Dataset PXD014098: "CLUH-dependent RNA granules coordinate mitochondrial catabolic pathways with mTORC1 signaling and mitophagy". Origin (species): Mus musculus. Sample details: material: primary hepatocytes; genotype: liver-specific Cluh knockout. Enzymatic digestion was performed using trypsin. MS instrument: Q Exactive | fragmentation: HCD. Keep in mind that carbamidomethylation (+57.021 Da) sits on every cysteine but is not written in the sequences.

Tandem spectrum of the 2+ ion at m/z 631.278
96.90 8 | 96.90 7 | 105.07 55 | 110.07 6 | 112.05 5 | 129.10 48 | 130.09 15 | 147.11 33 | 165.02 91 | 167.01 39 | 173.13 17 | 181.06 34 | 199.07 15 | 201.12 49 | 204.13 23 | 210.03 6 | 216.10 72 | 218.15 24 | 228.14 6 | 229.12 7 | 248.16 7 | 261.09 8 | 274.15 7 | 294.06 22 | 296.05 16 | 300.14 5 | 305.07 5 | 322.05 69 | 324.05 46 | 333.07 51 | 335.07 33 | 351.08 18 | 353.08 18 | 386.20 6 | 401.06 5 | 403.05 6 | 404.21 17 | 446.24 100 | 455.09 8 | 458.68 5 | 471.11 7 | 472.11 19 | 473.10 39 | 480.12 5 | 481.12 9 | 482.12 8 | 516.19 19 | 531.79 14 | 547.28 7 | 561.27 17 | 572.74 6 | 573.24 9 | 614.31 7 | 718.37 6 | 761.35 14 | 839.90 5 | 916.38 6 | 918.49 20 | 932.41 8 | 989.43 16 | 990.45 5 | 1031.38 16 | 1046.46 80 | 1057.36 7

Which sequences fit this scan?
SQGGGNEADPMAK
Match confidence: very high

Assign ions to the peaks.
{"147.11": "y1 +K", "218.15": "y2 +A", "446.24": "y4 +PM", "561.27": "y5 +D", "761.35": "y7 +EA", "989.43": "y10 +GGN", "1046.46": "y11 +G", "216.10": "b2 +SQ", "129.10": "y1-H2O", "130.09": "y1-NH3", "201.12": "y2-NH3", "199.07": "b2-NH3", "300.14": "int. PMA"}